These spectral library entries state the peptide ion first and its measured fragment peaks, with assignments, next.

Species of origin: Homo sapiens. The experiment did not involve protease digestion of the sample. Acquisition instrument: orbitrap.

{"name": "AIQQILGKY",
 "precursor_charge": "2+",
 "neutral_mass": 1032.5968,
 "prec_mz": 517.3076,
 "peakList": {"84.044": [10, "imm. Q-NH3"], "84.082": [6, "imm. K-NH3"], "86.097": [65, "imm. L/I"], "101.072": [27, "imm. Q"], "120.081": 3, "129.102": 49, "136.076": [13, "imm. Y"], "157.134": [100, "a2"], "165.055": 8, "182.082": [16, "y1"], "185.129": [25, "b2"], "218.625": 7, "239.114": 6, "240.098": 8, "242.150": [6, "internal IQ"], "257.125": [14, "internal QQ"], "299.210": [7, "internal LGK"], "310.178": [11, "y2"], "313.188": [13, "b3"], "325.188": 8, "352.199": 3, "353.183": 23, "367.198": [30, "y3"], "370.209": [11, "internal IQQ"], "371.240": 46, "416.238": 3, "441.247": [7, "b4"], "465.282": 6, "466.270": 7, "480.282": [25, "y4"], "523.294": 2, "554.327": [3, "b5"], "593.367": [12, "y5"], "650.399": 3, "704.401": [7, "y6-NH3"], "721.421": [6, "y6"], "831.467": 4, "832.464": [15, "y7-NH3"], "833.452": 3, "849.481": [14, "y7"]}}
Posterior probability: 0.99

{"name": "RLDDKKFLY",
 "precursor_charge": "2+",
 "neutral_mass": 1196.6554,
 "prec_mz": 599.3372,
 "peakList": {"84.045": 9, "84.081": [49, "imm. K-NH3"], "86.097": [48, "imm. L/I"], "102.056": 4, "110.072": 11, "120.081": [29, "imm. F"], "129.103": 64, "136.076": [31, "imm. Y"], "157.109": 5, "159.092": 5, "165.055": 8, "182.082": [20, "y1"], "197.165": 4, "233.166": [32, "internal FL-CO"], "261.160": [17, "internal FL"], "295.166": [26, "y2"], "369.262": 10, "369.716": [8, "b6-H2O^2"], "385.220": [18, "b3"], "483.220": [5, "b4-NH3"], "495.304": 4, "499.793": [9, "b8-H2O^2"], "500.243": [59, "b4"], "509.301": 8, "517.351": [5, "internal KKFL"], "570.325": [5, "y4"], "628.345": [29, "b5"], "645.368": 10, "677.409": 6, "698.422": [7, "y5"], "756.438": [71, "b6"], "869.523": 13, "875.507": [6, "a7"], "885.498": [26, "b7-H2O"], "903.501": [52, "b7"], "971.573": 4, "988.597": [24, "a8"], "1016.592": [72, "b8"], "1034.596": 13, "1197.673": 100}}
Posterior probability: 0.99